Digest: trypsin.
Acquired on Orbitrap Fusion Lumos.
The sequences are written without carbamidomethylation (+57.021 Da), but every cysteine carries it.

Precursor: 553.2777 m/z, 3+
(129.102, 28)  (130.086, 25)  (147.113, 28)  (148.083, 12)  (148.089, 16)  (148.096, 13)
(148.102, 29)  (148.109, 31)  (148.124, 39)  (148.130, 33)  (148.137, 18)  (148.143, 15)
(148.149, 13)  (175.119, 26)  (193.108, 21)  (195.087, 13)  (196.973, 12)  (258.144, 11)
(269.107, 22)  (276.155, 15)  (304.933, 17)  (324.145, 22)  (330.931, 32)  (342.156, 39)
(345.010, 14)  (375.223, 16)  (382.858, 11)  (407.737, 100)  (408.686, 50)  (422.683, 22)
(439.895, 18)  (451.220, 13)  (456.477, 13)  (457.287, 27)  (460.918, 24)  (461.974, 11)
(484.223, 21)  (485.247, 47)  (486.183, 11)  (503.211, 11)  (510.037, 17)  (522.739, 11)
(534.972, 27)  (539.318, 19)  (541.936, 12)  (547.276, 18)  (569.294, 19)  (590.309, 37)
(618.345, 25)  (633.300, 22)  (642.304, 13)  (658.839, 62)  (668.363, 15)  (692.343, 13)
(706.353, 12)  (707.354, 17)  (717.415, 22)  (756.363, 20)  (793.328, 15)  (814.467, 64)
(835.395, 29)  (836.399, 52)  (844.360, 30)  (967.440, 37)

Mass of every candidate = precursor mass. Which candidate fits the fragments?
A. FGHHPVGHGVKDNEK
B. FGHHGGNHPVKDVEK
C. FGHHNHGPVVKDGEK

Option: B; peptide: FGHHGGNHPVKDVEK. The b and y ion matches total 6 for A, 14 for B and 6 for C.

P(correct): 0.99
Matched peaks: y1-H2O = 129.102 | y1-NH3 = 130.086 | y1 = 147.113 | y2-H2O = 258.144 | y2 = 276.155 | b3-H2O = 324.145 | b3 = 342.156 | y3 = 375.223 | y7++ = 407.737 | b8++ = 422.683 | y13+++ = 485.247 | int PVKDV = 539.318 | precursor-H2O+++ = 547.276 | y11++ = 590.309 | y5 = 618.345 | b12-H2O++ = 633.300 | b12++ = 642.304 | y12++ = 658.839 | int PVKDVE = 668.363 | y6 = 717.415 | b14++ = 756.363 | y7 = 814.467 | b8 = 844.360